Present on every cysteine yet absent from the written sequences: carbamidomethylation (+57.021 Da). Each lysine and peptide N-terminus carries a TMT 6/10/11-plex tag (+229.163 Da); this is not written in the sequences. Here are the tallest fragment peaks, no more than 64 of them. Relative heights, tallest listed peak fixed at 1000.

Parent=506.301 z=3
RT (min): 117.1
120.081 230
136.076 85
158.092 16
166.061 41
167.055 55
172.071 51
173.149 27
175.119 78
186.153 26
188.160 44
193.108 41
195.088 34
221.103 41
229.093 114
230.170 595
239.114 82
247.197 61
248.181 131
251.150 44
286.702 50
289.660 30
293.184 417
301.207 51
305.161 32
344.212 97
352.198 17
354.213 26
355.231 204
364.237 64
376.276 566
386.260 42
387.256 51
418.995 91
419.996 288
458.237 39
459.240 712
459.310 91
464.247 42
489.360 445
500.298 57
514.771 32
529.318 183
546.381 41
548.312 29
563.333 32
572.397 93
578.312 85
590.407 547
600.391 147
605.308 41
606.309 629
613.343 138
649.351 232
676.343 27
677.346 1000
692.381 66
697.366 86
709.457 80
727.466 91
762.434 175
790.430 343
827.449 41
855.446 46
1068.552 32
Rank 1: NDFAIHTLK (almost certain, 99%)
Mods: only the fixed ones
Calculated mass: 1515.8815 Da
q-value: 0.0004
From protein: T-cell immunomodulatory protein (ITFG1, Q8TB96)
Protein positions: 422-430
Observed mass: 1515.881 Da
Order not shown by the fragments: none
Matched peaks:
120.081  Imm-F
221.103  internal HT-H2O
230.170  cleaved tag
239.114  internal HT
251.150  internal IH
286.702  y3-H2O 2+
344.212  b1
352.198  internal IHT
355.231  y4-H2O 2+
364.237  y4 2+
376.276  y1
459.240  b2
464.247  b6 2+
489.360  y2
500.298  precursor-H2O 3+
514.771  b7 2+
572.397  y3-H2O
578.312  a3
590.407  y3
606.309  b3
649.351  a4
677.346  b4
709.457  y4-H2O
727.466  y4
762.434  a5
790.430  b5

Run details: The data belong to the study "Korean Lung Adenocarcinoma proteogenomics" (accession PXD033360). Biological source: Homo sapiens. Proteins were subjected to digestion with trypsin. The fragmentation method was HCD, and the measurements were made on Q Exactive.